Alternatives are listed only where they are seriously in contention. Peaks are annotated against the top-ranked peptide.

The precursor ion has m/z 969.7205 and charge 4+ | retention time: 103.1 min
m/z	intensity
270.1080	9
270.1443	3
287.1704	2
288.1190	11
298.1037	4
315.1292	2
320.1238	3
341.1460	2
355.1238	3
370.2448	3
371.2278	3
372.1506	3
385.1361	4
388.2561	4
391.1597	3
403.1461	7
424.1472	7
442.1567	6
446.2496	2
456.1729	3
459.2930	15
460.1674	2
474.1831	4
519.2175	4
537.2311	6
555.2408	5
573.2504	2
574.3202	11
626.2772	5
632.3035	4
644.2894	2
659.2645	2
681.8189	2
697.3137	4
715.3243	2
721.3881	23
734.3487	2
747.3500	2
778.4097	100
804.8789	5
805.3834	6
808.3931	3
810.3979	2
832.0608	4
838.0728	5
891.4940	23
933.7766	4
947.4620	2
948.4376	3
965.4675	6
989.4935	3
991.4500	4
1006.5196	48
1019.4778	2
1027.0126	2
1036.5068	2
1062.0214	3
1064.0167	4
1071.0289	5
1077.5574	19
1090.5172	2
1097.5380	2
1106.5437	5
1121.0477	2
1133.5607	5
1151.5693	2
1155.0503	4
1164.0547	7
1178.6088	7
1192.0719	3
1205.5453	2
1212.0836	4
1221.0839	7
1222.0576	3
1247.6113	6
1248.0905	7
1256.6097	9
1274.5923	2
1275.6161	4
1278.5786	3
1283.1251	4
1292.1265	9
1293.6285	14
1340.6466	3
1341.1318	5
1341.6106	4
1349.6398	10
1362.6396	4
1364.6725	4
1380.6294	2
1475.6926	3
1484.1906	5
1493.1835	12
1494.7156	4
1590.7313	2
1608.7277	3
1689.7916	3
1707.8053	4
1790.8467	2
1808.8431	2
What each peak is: {"388.2561": "y3", "459.2930": "y4", "574.3202": "y5", "721.3881": "y6", "778.4097": "y7", "891.4940": "y8", "446.2496": "y8++", "1006.5196": "y9", "1077.5574": "y10", "1178.6088": "y11", "1293.6285": "y12", "1364.6725": "y13", "1192.0719": "y22++", "460.1674": "b5", "573.2504": "b6", "644.2894": "b7", "715.3243": "b8", "965.4675": "b10", "1151.5693": "b12", "1380.6294": "b14", "804.8789": "b16++", "1707.8053": "b17", "1808.8431": "b18", "1071.0289": "b20++", "1106.5437": "b21++", "1164.0547": "b22++", "1221.0839": "b23++", "1256.6097": "b24++", "838.0728": "b24+++", "1292.1265": "b25++", "1349.6398": "b26++", "933.7766": "b27+++", "1493.1835": "b29++", "370.2448": "y3-H2O", "371.2278": "y3-NH3", "989.4935": "y9-NH3", "1275.6161": "y12-H2O", "298.1037": "b3-H2O", "355.1238": "b4-H2O", "442.1567": "b5-H2O", "555.2408": "b6-H2O", "626.2772": "b7-H2O", "697.3137": "b8-H2O", "810.3979": "b9-H2O", "947.4620": "b10-H2O", "1133.5607": "b12-H2O", "1247.6113": "b13-H2O", "1362.6396": "b14-H2O", "681.8189": "b14-H2O++", "1590.7313": "b16-H2O", "1689.7916": "b17-H2O", "1790.8467": "b18-H2O", "1062.0214": "b20-H2O++", "1097.5380": "b21-H2O++", "1155.0503": "b22-H2O++", "1212.0836": "b23-H2O++", "1248.0905": "b24-NH3++", "1283.1251": "b25-H2O++", "1341.1318": "b26-NH3++", "1484.1906": "b29-H2O++", "288.1190": "a3", "287.1704": "int(TK(+57.02))", "315.1292": "int(DAQ)", "320.1238": "int(GFD)", "372.1506": "int(ADNA)", "391.1597": "int(GFDA)", "403.1461": "int(DTAD)", "805.3834": "b16++ 13C"}
Proposed peptide: EADGSIAALHSVNDLDVTK(+57.02)FADNAADTADIGFDAQLK, medium
Measured neutral mass: 3874.853 Da

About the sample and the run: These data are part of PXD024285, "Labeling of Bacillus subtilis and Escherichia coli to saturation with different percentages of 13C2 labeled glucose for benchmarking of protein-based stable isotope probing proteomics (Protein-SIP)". Species in the dataset: Escherichia coli and Bacillus subtilis subsp. subtilis 6051-HGW. Benchmark for protein-based stable isotope probing: Escherichia coli and Bacillus subtilis pure cultures were grown to saturation labeling with glucose in which 0 to 10% was replaced by single-carbon labeled 13C2 glucose (eight levels, triplicate cultures). Proteomes were measured to test algorithms estimating 13C content of peptides. Sample details: strain: ATCC 6051; material: cells; medium: Bacillus minimal medium with glucose; treatment: glucose-2-13C labeling; dose: 0% 13C2 glucose (natural abundance). Proteolysis: trypsin. Fragmentation: HCD; instrument: Q Exactive Plus.